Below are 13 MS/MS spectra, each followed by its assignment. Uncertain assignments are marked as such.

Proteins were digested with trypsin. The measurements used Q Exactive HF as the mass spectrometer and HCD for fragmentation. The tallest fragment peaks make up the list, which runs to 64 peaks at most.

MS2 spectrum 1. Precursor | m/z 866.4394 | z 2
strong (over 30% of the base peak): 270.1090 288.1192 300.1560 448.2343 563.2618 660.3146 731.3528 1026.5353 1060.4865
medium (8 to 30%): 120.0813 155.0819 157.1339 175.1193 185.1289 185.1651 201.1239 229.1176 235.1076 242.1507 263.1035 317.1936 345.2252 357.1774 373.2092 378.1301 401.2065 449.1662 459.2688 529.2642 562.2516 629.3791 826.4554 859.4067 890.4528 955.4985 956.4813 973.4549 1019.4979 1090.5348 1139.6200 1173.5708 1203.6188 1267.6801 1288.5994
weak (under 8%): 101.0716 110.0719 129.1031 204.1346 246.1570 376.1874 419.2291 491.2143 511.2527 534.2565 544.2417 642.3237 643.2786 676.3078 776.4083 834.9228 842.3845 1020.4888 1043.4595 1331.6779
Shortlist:
  ATDIQLAENM[Oxidation]GINGLR (99%)
Modifications: oxidation on M10 | Molecular formula: C71H122N22O26S
Interpreted peaks:
- Q immonium, 101.0716
- b2-H2O, 155.0819
- y1, 175.1193
- b3-H2O, 270.1090
- b3, 288.1192
- y3, 345.2252
- int(DIQ), 357.1774
- a4, 373.2092
- b4, 401.2065
- y4, 459.2688
- b5-H2O, 511.2527
- b5, 529.2642
- y6, 629.3791
- y7, 776.4083
- y8-CH4SO, 826.4554
- y8, 890.4528
- y9-CH4SO, 955.4985
- y9, 1019.4979
- y10-CH4SO, 1026.5353
- y10, 1090.5348
- y11-CH4SO, 1139.6200
- y11, 1203.6188
- y12-CH4SO, 1267.6801
- y12, 1331.6779

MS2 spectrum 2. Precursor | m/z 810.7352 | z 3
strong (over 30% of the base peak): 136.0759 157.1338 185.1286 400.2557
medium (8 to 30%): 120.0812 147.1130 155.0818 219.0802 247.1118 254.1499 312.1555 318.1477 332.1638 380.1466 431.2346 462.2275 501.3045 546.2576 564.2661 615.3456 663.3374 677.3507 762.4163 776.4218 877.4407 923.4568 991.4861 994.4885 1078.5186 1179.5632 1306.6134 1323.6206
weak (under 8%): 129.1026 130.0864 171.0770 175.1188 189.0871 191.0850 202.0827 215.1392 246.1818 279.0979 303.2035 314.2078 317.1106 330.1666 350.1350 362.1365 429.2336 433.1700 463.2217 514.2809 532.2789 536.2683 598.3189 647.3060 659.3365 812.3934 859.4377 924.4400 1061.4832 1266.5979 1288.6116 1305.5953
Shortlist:
  IAYDTLVM[Oxidation]ALGSTSNDFNTPGVK (99%)
Modifications: oxidation on M8 | Molecular formula: C106H168N26O37S
Interpreted peaks:
- F immonium, 120.0812
- y1-H2O, 129.1026
- y1-NH3, 130.0864
- Y immonium, 136.0759
- y1, 147.1130
- int(PG), 155.0818
- a2, 157.1338
- int(ST-H2O), 171.0770
- b2, 185.1286
- int(ST), 189.0871
- int(M[Oxidation]A-CO), 191.0850
- int(SN), 202.0827
- int(TL), 215.1392
- int(M[Oxidation]A), 219.0802
- y2, 246.1818
- int(VM[Oxidation]), 247.1118
- int(PGV), 254.1499
- int(YD), 279.0979
- y3, 303.2035
- int(DTL-H2O), 312.1555
- int(TLV), 314.2078
- int(SND), 317.1106
- int(VM[Oxidation]A), 318.1477
- int(DTL), 330.1666
- int(M[Oxidation]AL), 332.1638
- int(AYD), 350.1350
- int(YDT-H2O), 362.1365
- int(YDT), 380.1466
- y4, 400.2557
- int(DTLV), 429.2336
- int(LVM[Oxidation]A), 431.2346
- b4, 463.2217
- y5, 501.3045
- a5, 536.2683
- b5-H2O, 546.2576
- b5, 564.2661
- y6-NH3, 598.3189
- y6, 615.3456
- b6-H2O, 659.3365
- b6, 677.3507
- y7, 762.4163
- b7, 776.4218
- y8-H2O, 859.4377
- y8, 877.4407
- b8, 923.4568
- y9, 991.4861
- b9, 994.4885
- y10-NH3, 1061.4832
- y10, 1078.5186
- y11, 1179.5632
- y12, 1266.5979
- y13, 1323.6206

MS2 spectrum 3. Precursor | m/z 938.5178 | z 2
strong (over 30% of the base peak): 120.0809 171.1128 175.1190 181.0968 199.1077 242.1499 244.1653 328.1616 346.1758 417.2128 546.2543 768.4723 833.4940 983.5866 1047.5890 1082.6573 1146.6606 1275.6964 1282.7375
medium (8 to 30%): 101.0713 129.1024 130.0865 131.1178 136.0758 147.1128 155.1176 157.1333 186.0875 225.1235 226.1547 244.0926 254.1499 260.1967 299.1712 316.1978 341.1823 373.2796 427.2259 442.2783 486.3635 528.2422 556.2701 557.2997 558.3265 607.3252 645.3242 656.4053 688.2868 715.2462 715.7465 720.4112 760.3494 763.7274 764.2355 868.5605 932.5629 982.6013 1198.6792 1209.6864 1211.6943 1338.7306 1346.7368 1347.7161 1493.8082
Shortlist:
  IAPTFAEVDVLITM[Oxidation]LAR (99%)
Modifications: oxidation on M14 | Molecular formula: C85H142N20O25S
Interpreted peaks:
- F immonium, 120.0809
- a2, 157.1333
- y1, 175.1190
- int(PTF), 346.1758
- int(APTF), 417.2128
- y4-CH4SO, 442.2783
- int(PTFAE), 546.2543
- y5, 607.3252
- int(PTFAEV), 645.3242
- y6, 720.4112
- y7, 833.4940
- y8-CH4SO, 868.5605
- y8, 932.5629
- y9-CH4SO, 983.5866
- y9, 1047.5890
- y10-CH4SO, 1082.6573
- y10, 1146.6606
- y11, 1275.6964
- y12-CH4SO, 1282.7375
- y12, 1346.7368
- y13, 1493.8082

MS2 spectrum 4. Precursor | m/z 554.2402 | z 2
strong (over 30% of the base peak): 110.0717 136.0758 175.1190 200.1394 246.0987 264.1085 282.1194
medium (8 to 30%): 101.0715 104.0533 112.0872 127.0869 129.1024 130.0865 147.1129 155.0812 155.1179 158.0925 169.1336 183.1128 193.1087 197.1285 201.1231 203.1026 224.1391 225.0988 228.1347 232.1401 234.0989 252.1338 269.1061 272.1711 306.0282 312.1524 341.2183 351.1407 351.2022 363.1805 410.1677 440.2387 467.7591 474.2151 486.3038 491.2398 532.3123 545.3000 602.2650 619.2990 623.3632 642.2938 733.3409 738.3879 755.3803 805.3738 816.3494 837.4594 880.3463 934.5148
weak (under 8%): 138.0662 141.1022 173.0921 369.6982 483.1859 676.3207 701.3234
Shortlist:
  NIDVDDM[Oxidation]NR (90%)
Modifications: oxidation on M7 | Molecular formula: C42H70N14O19S
Interpreted peaks:
- M immonium, 104.0533
- R-NH3 immonium, 112.0872
- y1-NH3, 158.0925
- y1, 175.1190
- a2, 200.1394
- b2, 228.1347
- y6-CH4SO, 701.3234
- y7-CH4SO, 816.3494
- y7, 880.3463

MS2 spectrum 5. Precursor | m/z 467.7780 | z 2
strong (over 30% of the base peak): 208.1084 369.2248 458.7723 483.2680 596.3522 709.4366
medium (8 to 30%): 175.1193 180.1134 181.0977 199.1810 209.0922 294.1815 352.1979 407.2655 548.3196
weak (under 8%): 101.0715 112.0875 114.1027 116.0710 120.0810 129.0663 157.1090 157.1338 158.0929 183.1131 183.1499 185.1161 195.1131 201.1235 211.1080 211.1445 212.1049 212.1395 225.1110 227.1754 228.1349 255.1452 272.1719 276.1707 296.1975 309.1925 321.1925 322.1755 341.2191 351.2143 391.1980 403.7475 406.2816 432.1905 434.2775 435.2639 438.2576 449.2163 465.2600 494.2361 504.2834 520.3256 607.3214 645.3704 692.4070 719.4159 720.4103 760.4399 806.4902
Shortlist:
  QVYLQKR (40%)
  QVFEKKR (5%)
  none of these (55%)
Interpreted peaks, assuming the first:
- a1, 101.0715
- R-NH3 immonium, 112.0875
- y1-H2O, 157.1090
- y1-NH3, 158.0929
- y1, 175.1193
- b2-NH3, 211.1080
- b2, 228.1349
- b3, 391.1980
- y6++, 403.7475
- p-H2O++, 458.7723
- b4, 504.2834
- b6, 760.4399
- y6, 806.4902

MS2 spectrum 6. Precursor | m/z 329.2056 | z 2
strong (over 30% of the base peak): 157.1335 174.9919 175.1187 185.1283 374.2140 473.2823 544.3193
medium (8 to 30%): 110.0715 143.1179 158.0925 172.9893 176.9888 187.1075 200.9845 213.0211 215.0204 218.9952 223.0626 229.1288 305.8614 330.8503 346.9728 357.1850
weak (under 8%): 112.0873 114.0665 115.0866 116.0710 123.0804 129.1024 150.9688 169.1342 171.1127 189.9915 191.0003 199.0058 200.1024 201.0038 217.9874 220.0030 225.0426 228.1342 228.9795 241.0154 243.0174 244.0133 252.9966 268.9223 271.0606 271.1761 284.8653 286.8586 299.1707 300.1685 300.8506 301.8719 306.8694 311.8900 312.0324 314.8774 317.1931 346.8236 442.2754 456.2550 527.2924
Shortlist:
  IAVGAAR (90%)
Modifications: none | Molecular formula: C28H52N10O8
Interpreted peaks:
- R-NH3 immonium, 112.0873
- int(AV-CO), 143.1179
- a2, 157.1335
- y1-NH3, 158.0925
- int(AV), 171.1127
- y1, 175.1187
- b2, 185.1283
- int(GAA), 200.1024
- int(AVG), 228.1342
- y2-NH3, 229.1288
- int(AVGA), 299.1707
- y3-NH3, 300.1685
- y3, 317.1931
- y4-NH3, 357.1850
- y4, 374.2140
- y5-NH3, 456.2550
- y5, 473.2823
- y6-NH3, 527.2924
- y6, 544.3193

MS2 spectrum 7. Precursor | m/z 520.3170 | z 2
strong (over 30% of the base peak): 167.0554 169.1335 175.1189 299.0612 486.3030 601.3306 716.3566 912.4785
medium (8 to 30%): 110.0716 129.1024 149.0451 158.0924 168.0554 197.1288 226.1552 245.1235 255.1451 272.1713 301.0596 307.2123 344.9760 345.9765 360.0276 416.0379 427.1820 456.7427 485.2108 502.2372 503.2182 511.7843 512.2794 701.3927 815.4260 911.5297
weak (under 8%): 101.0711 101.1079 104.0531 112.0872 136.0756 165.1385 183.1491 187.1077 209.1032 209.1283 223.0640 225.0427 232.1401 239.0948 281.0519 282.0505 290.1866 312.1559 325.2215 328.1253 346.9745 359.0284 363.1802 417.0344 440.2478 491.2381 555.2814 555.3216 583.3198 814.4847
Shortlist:
  KPLVTTAGPR (85%)
  none of these (15%)
Modifications: none | Molecular formula: C46H82N14O13
Interpreted peaks:
- a1, 101.1079
- R-NH3 immonium, 112.0872
- y1-NH3, 158.0924
- y1, 175.1189
- b2-NH3, 209.1283
- b2, 226.1552
- y2-NH3, 255.1451
- y2, 272.1713
- y7, 701.3927
- y8, 814.4847
- y9, 911.5297

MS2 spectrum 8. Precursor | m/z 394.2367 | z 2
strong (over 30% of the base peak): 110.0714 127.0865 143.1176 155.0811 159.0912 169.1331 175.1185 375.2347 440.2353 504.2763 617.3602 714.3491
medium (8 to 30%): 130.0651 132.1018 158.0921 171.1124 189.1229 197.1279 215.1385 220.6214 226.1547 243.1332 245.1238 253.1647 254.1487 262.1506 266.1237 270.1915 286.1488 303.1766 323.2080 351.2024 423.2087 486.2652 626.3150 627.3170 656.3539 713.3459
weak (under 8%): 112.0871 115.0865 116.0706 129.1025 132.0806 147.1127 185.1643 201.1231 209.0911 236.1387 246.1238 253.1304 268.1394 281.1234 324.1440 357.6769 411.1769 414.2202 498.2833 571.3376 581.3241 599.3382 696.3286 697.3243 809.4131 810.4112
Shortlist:
  GIIELSR (45%)
  GILELSR (45%)
Interpreted peaks, assuming the first:
- R-NH3 immonium, 112.0871
- a2, 143.1176
- y1-NH3, 158.0921
- b2, 171.1124
- y1, 175.1185
- y2-NH3, 245.1238
- y2, 262.1506
- y3, 375.2347
- y4-H2O, 486.2652
- y4, 504.2763
- y5, 617.3602

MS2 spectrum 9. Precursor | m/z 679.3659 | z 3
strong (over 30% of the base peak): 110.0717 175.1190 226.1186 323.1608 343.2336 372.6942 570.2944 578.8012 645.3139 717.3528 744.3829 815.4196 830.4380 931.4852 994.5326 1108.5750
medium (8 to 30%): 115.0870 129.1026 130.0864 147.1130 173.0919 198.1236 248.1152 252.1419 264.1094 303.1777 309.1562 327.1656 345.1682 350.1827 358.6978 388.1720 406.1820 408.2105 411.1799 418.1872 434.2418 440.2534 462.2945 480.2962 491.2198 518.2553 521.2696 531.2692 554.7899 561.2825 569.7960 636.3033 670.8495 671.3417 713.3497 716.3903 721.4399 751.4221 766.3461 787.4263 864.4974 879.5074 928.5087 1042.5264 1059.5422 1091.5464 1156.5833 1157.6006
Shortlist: unknown

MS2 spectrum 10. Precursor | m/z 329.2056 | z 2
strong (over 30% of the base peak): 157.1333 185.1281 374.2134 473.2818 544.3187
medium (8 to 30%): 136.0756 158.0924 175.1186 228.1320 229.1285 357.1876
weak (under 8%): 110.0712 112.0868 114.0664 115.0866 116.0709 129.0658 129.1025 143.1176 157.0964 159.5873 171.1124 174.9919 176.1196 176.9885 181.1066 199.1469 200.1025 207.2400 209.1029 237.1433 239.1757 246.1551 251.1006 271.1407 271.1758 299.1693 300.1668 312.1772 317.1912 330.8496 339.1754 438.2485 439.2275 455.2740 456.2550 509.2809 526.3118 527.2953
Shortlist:
  IAVGAAR (95%)
Modifications: none | Molecular formula: C28H52N10O8
Interpreted peaks:
- R-NH3 immonium, 112.0868
- int(GA), 129.0658
- int(VG-CO), 129.1025
- int(AV-CO), 143.1176
- int(VG), 157.0964
- a2, 157.1333
- y1-NH3, 158.0924
- int(AV), 171.1124
- y1, 175.1186
- y1 M+1, 176.1196
- b2, 185.1281
- int(GAA), 200.1025
- int(AVG), 228.1320
- y2-NH3, 229.1285
- y5++, 237.1433
- y2, 246.1551
- int(AVGA), 299.1693
- y3-NH3, 300.1668
- y3, 317.1912
- y4-NH3, 357.1876
- y4, 374.2134
- y5-NH3, 456.2550
- y5, 473.2818
- y6-NH3, 527.2953
- y6, 544.3187

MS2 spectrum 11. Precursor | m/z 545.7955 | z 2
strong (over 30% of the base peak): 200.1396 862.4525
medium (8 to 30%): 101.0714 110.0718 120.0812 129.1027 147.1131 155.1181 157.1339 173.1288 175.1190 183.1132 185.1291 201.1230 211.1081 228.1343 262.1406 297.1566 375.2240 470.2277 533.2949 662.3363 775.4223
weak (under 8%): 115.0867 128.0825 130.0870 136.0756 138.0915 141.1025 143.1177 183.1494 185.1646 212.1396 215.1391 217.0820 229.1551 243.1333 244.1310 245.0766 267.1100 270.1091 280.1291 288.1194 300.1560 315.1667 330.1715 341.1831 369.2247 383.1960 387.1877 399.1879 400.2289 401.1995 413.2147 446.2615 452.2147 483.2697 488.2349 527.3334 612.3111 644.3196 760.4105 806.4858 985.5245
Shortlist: unknown

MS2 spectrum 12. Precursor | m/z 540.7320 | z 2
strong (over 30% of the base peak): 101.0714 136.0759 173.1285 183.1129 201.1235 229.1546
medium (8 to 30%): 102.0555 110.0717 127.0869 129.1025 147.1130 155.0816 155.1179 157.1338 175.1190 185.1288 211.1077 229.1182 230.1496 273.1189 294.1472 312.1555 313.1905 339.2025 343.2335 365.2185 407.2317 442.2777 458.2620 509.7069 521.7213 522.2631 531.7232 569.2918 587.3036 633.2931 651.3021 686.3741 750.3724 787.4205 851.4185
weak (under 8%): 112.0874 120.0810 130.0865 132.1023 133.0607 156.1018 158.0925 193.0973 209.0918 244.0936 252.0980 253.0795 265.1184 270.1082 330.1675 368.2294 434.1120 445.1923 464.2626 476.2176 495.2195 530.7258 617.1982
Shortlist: unidentified

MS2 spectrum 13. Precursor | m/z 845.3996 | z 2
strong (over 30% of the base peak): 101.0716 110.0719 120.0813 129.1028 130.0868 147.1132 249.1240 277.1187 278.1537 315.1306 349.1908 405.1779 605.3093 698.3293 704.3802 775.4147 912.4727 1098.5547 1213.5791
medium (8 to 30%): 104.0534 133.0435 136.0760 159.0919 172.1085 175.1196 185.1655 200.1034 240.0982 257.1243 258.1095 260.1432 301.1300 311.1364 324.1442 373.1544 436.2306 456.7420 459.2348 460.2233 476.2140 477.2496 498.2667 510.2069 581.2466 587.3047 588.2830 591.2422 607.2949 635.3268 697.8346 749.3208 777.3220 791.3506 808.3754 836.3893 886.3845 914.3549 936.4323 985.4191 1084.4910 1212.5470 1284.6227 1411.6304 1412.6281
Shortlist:
  FEQADWHAVQQAMK selected as M+1 (90%)
Modifications: none | Molecular formula: C75H109N21O22S
Interpreted peaks:
- Q immonium, 101.0716
- M immonium, 104.0534
- H immonium, 110.0719
- F immonium, 120.0813
- y1-H2O, 129.1028
- y1-NH3, 130.0868
- y1, 147.1132
- W immonium, 159.0919
- int(QA-CO), 172.1085
- int(QA), 200.1034
- int(EQ-H2O), 240.0982
- a2, 249.1240
- int(QQ), 257.1243
- int(EQ), 258.1095
- y2-H2O, 260.1432
- b2, 277.1187
- y2, 278.1537
- int(QAD), 315.1306
- int(WH), 324.1442
- y3, 349.1908
- int(ADW), 373.1544
- b3, 405.1779
- int(HAVQ), 436.2306
- y8++, 456.7420
- y4-NH3, 460.2233
- b4, 476.2140
- y4, 477.2496
- int(ADWH), 510.2069
- y5-NH3, 588.2830
- b5, 591.2422
- y5, 605.3093
- y10++, 607.2949
- y12-H2O++, 697.8346
- y12-NH3++, 698.3293
- y6, 704.3802
- y7, 775.4147
- b6, 777.3220
- p-NH3++, 836.3893
- y8, 912.4727
- b8, 985.4191
- b9, 1084.4910
- y9, 1098.5547
- b10, 1212.5470
- y10, 1213.5791
- y11, 1284.6227
- b12, 1411.6304
- b12 M+1, 1412.6281